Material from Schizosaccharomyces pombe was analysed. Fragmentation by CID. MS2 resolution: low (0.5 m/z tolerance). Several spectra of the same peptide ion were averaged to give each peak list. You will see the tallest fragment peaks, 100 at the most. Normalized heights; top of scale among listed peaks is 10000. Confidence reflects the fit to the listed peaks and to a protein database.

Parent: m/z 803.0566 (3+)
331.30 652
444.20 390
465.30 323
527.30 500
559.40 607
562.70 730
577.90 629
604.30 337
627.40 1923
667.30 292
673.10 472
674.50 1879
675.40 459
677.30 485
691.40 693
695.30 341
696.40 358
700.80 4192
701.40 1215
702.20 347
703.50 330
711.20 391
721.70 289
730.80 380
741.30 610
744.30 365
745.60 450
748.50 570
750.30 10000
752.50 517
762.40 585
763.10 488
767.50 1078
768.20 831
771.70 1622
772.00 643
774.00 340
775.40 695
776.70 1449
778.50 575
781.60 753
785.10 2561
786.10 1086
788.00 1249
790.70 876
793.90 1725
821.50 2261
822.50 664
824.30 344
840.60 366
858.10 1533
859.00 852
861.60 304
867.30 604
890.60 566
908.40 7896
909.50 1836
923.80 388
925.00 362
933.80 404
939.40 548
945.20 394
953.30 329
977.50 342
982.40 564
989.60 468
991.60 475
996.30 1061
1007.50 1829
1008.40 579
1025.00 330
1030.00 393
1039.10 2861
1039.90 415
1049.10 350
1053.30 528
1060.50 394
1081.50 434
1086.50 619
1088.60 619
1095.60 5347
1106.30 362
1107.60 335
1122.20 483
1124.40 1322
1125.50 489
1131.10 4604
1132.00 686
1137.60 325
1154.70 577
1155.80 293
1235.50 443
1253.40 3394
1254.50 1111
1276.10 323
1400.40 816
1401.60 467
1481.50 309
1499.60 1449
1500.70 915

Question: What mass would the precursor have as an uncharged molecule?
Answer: The neutral mass is 2406.148 Da, from (m/z − 1.00728) × 3.

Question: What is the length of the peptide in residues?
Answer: It contains 22 residues.

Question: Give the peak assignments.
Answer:
750.30	b14++
908.40	y8
1095.60	b20++
1131.10	b21++
700.80	b13++
1253.40	b12
1039.10	b19++
785.10	b15-H2O++
821.50	y7
627.40	b12++
674.50	y6
909.50	y8 isotope
1007.50	y9
793.90	b15++
1499.60	b14
1124.40	b11
1254.50	b12 isotope
996.30	b9
1500.70	b14 isotope
1400.40	b13
822.50	y7 isotope
331.30	y3
559.40	y5
1008.40	y9 isotope
1053.30	b10
1125.50	b11 isotope
1401.60	b13 isotope
675.40	y6 isotope
444.20	y4
667.30	b6

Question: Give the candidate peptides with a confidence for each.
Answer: TPLPEEEAEGAEFVSFDDLLAK
Match probability: 99%
Other candidates: none found

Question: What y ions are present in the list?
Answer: y3, y4, y5, y6, y7, y8 and y9.

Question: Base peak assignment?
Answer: Ion: b14++. m/z: 750.30. Corresponds to the first 14 residues (TPLPEEEAEGAEFV), charge 2+.

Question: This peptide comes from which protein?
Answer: Putative 2-hydroxyacid dehydrogenase UNK4.10 (SPAC2E11.10, O14075), residues 188 to 209.